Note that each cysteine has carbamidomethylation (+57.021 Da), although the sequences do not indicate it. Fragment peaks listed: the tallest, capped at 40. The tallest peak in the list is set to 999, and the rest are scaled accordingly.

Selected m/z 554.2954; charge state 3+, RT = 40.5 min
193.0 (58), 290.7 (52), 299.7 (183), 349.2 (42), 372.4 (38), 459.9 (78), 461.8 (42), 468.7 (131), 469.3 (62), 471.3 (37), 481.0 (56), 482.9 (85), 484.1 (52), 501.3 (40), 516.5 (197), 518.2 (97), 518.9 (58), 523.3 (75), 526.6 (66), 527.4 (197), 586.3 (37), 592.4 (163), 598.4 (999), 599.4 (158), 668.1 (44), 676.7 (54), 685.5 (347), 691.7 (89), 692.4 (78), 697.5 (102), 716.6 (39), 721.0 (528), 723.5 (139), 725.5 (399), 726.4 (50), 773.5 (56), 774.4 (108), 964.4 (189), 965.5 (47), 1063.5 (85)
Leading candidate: GYAWDGKSVVPEKPK
Certainty: 99%
Other contenders: none
Modifications: none
Elemental formula: C77H117N19O22
Monoisotopic mass: 1659.8621 Da
Share of listed intensity explained: 59%
Bonds covered: 7 of 14
From protein: Gamma-aminobutyric acid receptor subunit alpha-1 (Gabra1, P62812)
Residues: 340-354
Organism: Mus musculus
Residues the ladder does not order: G1-Y2, D5-V9, K13-K15
Interpreted peaks:
ion	m/z
y5	598.4
y13++	721.0
y12++	685.5
b9	964.4
y5++	299.7
y11++	592.4
y5 13C	599.4
y6	697.5
b10	1063.5
b9++	482.9
b10-H2O++	523.3
a2	193.0
b9 13C	965.5
y6++	349.2
y4	501.3
y3	372.4

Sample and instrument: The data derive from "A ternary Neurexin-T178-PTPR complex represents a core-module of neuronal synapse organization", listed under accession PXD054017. The study covers Mus musculus and Rattus norvegicus. Sample details: material: brain membrane fraction; treatment: affinity purification with anti-GBRA1; method: Orbitrap Elite, CID top10. The proteins underwent trypsin digestion. Fragment masses are of low resolution, good to about 0.5 m/z.